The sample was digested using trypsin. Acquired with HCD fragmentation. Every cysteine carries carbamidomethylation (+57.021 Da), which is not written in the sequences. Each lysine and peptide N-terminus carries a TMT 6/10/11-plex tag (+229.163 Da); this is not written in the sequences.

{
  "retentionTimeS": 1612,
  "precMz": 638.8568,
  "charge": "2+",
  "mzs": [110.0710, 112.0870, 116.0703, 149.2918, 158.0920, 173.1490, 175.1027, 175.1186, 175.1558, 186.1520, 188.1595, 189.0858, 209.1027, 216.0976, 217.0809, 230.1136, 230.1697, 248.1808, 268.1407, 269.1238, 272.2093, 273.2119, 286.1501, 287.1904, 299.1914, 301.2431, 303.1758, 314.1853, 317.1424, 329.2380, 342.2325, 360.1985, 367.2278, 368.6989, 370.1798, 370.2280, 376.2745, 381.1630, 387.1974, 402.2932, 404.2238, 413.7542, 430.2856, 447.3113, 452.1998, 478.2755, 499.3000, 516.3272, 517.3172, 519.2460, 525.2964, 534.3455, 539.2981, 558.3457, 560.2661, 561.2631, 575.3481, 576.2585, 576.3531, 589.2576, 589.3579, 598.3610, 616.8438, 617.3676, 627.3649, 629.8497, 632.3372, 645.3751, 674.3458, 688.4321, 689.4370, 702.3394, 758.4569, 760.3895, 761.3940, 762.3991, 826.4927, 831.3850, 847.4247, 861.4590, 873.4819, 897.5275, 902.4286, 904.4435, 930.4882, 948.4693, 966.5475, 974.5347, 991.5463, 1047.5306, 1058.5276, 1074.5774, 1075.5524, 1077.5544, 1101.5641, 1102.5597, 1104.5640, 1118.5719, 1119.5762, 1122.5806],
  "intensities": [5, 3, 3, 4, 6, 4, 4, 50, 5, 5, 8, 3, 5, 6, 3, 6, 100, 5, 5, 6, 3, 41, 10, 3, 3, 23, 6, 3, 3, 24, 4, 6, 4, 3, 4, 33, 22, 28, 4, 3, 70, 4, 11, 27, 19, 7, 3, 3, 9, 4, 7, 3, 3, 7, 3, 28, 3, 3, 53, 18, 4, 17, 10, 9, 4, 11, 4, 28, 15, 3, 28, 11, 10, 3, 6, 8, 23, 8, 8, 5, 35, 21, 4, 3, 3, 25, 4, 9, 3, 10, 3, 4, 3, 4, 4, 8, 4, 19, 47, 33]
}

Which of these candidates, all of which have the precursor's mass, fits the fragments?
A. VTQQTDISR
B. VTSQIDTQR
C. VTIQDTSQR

B, which is VTSQIDTQR. Matched b and y ions per candidate: 6 for A, 15 for B and 7 for C.

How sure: 0.99
Peak labels:
  112.0870 Imm-R-17
  158.0920 y1-17
  175.1186 y1
  230.1697 tag ion
  286.1501 y2-17
  301.2431 a1
  303.1758 y2
  317.1424 int. TSQ
  329.2380 b1
  387.1974 y3-17
  402.2932 a2
  404.2238 y3
  430.2856 b2
  499.3000 b3-18
  517.3172 b3
  519.2460 y4
  627.3649 b4-18
  629.8497 parent-18^2
  632.3372 y5
  645.3751 b4
  758.4569 b5
  760.3895 y6
  847.4247 y7
  873.4819 b6
  948.4693 y8
  974.5347 b7